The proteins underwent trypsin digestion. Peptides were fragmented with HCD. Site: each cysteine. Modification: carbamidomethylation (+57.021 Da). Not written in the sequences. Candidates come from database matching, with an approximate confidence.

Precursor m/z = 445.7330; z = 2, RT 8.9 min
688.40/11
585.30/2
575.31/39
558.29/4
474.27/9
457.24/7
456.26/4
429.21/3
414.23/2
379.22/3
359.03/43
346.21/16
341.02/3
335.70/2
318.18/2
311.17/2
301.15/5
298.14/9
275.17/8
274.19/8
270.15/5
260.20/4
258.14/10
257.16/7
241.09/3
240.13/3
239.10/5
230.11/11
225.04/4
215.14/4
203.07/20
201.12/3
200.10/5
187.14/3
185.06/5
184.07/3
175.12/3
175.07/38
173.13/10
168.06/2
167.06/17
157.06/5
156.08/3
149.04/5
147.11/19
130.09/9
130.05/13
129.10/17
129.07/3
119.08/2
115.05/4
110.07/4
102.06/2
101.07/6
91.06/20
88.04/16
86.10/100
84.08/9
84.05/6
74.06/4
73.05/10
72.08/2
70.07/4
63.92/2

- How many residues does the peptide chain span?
  8 residues long.

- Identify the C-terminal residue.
  Lysine, i.e. K.

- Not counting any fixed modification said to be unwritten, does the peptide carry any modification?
  No, there is none to report.

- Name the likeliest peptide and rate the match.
  DSLTQAQK
Probability: 0.99
Competing matches: -

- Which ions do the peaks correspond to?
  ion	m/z
immonium T	74.06
immonium Q-NH3	84.05
immonium K-NH3	84.08
immonium L/I	86.10
a1	88.04
immonium Q	101.07
y1-H2O	129.10
y1-NH3	130.09
y1	147.11
internal-SL-CO	173.13
a2	175.07
b2-H2O	185.06
internal-LT-CO	187.14
internal-QA	200.10
internal-SL	201.12
b2	203.07
internal-LT	215.14
internal-TQ	230.11
y2-H2O	257.16
y2-NH3	258.14
y2	275.17
b3-H2O	298.14
internal-TQA	301.15
y6-H2O²⁺	335.70
y3	346.21
y7-H2O²⁺	379.22
internal-LTQA	414.23
internal-TQAQ	429.21
y4-H2O	456.26
y4-NH3	457.24
y4	474.27
y5-NH3	558.29
y5	575.31
y6	688.40